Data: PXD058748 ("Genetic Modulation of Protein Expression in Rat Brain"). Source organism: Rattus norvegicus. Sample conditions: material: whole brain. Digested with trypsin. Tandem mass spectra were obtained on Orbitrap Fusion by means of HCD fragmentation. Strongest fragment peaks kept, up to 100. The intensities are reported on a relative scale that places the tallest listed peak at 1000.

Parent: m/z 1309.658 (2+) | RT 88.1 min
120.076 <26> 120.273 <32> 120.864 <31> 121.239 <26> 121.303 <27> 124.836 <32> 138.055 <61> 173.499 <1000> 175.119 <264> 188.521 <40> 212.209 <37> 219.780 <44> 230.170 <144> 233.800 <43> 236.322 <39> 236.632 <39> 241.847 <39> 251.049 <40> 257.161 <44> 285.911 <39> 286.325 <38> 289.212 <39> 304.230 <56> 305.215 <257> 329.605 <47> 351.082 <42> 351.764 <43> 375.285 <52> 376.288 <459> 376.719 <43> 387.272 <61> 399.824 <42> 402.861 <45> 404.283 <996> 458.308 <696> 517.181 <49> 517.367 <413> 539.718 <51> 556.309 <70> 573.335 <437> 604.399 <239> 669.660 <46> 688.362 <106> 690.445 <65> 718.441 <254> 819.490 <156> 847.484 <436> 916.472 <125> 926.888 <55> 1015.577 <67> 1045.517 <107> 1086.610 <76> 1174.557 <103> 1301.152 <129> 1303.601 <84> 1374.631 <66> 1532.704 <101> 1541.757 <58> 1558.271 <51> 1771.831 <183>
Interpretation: [TMTpro]-VLSNEPAASAAEEEVEDDALVR (confidence 0.99)
Theoretical neutral mass: 2617.3044 Da; Matched intensity: 71%; Bond coverage: 17 of 21; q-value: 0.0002; Measured neutral mass: 2617.301 Da; Residues whose order the peaks leave open: P6-A7, S9-A10, V15-E16, L20-V21
Peak assignments:
- y1, 175.119
- y3, 387.272
- y4, 458.308
- y5, 573.335
- y6, 688.362
- y8, 916.472
- y9, 1045.517
- y10, 1174.557
- y11, 1303.601
- y12, 1374.631
- y14, 1532.704
- y17, 1771.831
- b1, 404.283
- b2, 517.367
- b3, 604.399
- b4, 718.441
- b5, 847.484
- b7, 1015.577
- b8, 1086.610
- y2-NH3, 257.161
- y5-NH3, 556.309
- a1, 376.288
- a4, 690.445
- a5, 819.490
- parent-NH3++, 1301.152
- whole tag, 305.215